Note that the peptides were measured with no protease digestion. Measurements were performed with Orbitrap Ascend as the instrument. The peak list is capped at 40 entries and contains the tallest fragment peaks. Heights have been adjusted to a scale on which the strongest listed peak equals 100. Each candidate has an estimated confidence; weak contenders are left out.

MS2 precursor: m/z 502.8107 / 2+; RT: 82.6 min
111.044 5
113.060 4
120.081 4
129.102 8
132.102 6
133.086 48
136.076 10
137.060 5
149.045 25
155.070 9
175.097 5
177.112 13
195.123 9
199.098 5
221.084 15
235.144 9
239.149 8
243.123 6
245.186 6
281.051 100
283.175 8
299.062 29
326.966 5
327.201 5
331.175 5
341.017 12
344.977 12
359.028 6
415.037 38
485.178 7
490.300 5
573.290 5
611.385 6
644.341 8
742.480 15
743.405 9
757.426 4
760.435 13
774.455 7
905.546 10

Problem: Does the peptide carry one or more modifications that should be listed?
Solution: No modification to report.

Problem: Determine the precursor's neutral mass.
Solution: Neutral mass = 2 × (m/z − 1.00728) = 1003.607 Da.

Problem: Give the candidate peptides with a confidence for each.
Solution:
#1 VYKVVGNLL (98%)

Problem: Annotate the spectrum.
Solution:
m/z 132.102: y1
m/z 136.076: imm(Y)
m/z 235.144: a2
m/z 245.186: y2
m/z 490.300: b4
m/z 742.480: y7
m/z 743.405: b7-NH3
m/z 760.435: b7
m/z 905.546: y8

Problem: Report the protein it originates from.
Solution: Ras GTPase-activating-like protein IQGAP3 (IQGAP3, Q86VI3), residues 1167 to 1175.

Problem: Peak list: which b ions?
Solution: b4 and b7.

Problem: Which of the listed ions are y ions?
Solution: y1, y2, y7 and y8.

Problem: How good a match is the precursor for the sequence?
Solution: We calculate m/z 502.8106, so the error is +0.2 ppm.